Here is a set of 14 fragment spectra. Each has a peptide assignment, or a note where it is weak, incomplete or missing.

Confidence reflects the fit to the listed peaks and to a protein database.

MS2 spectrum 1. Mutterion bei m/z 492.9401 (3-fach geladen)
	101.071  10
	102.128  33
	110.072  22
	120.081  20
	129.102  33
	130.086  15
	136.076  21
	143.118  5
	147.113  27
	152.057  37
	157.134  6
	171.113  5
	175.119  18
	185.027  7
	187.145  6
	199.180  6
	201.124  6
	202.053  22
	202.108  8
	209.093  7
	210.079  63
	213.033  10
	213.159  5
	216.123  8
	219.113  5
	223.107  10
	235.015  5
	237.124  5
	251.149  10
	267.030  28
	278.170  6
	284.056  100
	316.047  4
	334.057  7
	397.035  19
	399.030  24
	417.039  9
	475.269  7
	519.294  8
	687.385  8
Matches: unassigned
Precursor neutral mass: 1475.798 Da

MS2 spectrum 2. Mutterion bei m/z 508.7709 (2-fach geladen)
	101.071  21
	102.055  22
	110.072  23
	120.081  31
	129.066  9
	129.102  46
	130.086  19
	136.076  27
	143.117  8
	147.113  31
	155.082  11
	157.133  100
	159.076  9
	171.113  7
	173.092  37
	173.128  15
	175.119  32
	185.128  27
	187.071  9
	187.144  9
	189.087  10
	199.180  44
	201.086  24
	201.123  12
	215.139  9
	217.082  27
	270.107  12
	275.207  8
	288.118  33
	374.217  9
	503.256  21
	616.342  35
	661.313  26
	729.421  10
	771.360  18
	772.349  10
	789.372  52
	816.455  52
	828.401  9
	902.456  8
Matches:
#1 AESLLEQAR (prob. 95%)
Error: -2.5 ppm
Bonds covered: 6 of 8
Precursor neutral mass: 1015.527 Da
Matched peaks: 101.071 [imm. Q]; 102.055 [imm. E]; 173.092 [a(2)]; 175.119 [y(1)]; 201.086 [b(2)]; 270.107 [b(3)-H2O]; 288.118 [b(3)]; 374.217 [y(3)]; 503.256 [y(4)]; 616.342 [y(5)]; 729.421 [y(6)]; 816.455 [y(7)]

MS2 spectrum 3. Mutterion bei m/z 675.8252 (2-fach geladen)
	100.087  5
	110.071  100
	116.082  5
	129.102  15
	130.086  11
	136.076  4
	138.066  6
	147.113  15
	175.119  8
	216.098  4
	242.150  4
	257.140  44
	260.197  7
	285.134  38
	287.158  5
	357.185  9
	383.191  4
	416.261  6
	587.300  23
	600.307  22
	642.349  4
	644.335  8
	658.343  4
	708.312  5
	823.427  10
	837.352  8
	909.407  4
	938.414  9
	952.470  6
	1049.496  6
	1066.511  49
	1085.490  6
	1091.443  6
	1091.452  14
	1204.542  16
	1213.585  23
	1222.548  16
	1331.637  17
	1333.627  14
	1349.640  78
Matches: none found
Precursor neutral mass: 1349.636 Da

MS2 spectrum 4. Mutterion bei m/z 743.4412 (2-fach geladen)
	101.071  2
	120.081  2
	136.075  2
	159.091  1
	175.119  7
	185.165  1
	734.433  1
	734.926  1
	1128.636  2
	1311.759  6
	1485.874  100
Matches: no reliable match
Precursor neutral mass: 1484.868 Da

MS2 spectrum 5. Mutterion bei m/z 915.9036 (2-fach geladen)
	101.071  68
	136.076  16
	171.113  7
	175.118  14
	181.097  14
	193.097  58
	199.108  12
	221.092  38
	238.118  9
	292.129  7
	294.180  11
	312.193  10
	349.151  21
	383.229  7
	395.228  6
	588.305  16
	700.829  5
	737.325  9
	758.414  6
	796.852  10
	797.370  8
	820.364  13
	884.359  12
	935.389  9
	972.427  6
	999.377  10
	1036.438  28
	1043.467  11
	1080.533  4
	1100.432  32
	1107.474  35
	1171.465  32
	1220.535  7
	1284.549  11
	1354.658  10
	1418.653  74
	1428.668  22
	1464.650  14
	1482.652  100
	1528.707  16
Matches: not identified
Precursor neutral mass: 1829.793 Da

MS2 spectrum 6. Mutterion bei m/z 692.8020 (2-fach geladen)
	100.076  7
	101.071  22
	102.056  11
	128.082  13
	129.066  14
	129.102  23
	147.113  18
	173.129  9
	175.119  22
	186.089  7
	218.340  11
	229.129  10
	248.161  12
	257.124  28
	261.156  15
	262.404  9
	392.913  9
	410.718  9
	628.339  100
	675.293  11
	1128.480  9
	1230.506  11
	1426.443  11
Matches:
#1 AGQYSESGSGAENK (prob. 85%)
Error: -0.6 ppm
Bonds covered: 4 of 13
Precursor neutral mass: 1383.589 Da
Matched peaks: 101.071 [a(2)]; 102.056 [imm. E]; 129.066 [b(2)]; 129.102 [y(1)-H2O]; 147.113 [y(1)]; 229.129 [a(3)]; 257.124 [b(3)]; 261.156 [y(2)]; 1128.480 [y(11)]

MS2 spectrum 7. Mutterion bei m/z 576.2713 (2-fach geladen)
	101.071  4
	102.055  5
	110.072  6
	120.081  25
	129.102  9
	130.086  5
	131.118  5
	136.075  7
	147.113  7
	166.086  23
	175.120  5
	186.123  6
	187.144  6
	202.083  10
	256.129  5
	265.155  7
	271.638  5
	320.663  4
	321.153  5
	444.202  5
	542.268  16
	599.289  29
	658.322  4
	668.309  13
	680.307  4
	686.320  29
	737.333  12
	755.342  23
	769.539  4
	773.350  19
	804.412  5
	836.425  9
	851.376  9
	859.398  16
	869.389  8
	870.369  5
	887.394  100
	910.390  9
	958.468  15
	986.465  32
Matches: not identified
Precursor neutral mass: 1150.528 Da

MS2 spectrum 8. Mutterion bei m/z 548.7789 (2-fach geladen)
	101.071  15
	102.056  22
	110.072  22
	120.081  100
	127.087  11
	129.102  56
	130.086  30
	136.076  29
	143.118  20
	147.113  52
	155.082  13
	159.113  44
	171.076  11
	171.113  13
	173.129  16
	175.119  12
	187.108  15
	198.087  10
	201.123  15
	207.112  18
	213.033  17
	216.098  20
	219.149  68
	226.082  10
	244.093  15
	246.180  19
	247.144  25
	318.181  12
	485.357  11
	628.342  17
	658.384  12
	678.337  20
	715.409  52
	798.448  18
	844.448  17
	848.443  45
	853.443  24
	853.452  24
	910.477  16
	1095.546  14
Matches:
#1 FSM[+15.9949]GGAGAGVVK (prob. 70%)
Precursor neutral mass: 1095.543 Da
Matched peaks: 120.081 [imm. F]; 129.102 [y(1)-H2O]; 130.086 [y(1)-NH3]; 147.113 [y(1)]; 207.112 [a(2)]; 246.180 [y(2)]; 658.384 [y(8)]; 715.409 [y(9)]; 798.448 [y(10)-CH4SO]

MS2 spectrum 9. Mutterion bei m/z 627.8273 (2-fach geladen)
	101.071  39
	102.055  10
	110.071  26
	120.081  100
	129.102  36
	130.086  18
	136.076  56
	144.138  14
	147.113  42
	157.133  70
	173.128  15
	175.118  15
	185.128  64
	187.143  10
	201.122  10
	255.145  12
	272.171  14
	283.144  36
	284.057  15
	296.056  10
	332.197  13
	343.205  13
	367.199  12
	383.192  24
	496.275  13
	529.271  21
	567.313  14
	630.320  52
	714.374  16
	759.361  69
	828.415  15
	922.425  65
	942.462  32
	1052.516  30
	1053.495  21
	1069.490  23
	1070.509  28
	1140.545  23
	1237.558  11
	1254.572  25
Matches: none found
Precursor neutral mass: 1253.640 Da

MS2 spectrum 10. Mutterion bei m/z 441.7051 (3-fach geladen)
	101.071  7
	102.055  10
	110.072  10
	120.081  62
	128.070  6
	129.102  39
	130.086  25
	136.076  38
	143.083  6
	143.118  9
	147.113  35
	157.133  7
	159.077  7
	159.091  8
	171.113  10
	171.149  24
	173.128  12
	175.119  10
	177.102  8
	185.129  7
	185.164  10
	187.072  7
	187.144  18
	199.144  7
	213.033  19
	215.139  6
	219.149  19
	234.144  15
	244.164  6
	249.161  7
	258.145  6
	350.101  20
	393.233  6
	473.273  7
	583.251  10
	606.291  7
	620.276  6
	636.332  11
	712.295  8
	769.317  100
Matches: none found
Precursor neutral mass: 1322.093 Da

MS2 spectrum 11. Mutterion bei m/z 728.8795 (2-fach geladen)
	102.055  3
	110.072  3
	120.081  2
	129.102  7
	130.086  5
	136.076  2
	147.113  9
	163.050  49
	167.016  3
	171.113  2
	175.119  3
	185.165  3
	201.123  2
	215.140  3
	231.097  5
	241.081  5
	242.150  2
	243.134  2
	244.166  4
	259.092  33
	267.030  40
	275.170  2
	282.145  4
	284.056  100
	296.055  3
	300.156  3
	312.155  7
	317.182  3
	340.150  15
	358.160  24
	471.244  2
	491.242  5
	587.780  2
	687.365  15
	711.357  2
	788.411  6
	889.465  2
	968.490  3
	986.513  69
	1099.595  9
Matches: no peptide assigned
Precursor neutral mass: 1455.744 Da

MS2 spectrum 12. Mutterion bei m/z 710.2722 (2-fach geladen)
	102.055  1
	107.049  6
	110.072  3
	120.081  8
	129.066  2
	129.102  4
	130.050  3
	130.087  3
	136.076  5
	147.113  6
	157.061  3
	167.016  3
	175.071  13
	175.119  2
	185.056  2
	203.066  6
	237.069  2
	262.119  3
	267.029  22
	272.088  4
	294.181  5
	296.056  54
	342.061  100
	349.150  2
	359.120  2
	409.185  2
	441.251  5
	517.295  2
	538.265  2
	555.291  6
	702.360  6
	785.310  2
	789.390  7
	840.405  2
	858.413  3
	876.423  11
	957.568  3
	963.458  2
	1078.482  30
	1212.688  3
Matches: unknown
Precursor neutral mass: 1418.530 Da

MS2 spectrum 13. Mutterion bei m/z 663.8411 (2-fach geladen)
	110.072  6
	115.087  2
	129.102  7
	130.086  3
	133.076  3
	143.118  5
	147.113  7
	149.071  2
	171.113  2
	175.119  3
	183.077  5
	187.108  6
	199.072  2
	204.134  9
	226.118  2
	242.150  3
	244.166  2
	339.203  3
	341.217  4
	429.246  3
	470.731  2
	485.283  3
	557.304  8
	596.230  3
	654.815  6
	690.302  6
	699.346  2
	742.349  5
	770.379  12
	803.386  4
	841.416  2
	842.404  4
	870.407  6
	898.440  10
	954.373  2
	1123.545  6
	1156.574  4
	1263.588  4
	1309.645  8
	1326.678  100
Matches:
#1 TARDLAYEIM[+15.9949]K (prob. 65%)
Precursor neutral mass: 1325.668 Da
Matched peaks: 129.102 [y(1)-H2O]; 130.086 [y(1)-NH3]; 147.113 [y(1)]; 557.304 [b(5)]; 699.346 [y(5)]; 770.379 [y(6)]; 1326.678 [prec]

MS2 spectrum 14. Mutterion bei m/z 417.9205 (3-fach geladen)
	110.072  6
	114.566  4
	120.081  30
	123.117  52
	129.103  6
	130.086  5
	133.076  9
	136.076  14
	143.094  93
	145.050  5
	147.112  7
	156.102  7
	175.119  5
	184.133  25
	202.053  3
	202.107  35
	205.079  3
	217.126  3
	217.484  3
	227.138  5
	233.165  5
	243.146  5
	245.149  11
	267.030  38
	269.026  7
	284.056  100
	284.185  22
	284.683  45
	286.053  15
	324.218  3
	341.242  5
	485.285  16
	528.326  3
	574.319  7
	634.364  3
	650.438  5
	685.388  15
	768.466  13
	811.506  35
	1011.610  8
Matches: unidentified
Precursor neutral mass: 1250.740 Da

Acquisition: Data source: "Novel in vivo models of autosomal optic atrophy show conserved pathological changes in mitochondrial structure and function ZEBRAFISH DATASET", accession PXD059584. Sampled organism(s): Danio rerio. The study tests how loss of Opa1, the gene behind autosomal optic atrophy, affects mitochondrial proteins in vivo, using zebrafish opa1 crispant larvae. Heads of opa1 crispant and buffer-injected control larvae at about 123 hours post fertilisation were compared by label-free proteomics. The peptides result from digestion with trypsin. Spectra were acquired on Q Exactive. Fragments with a clear isotope pattern were recalculated as singly charged ions.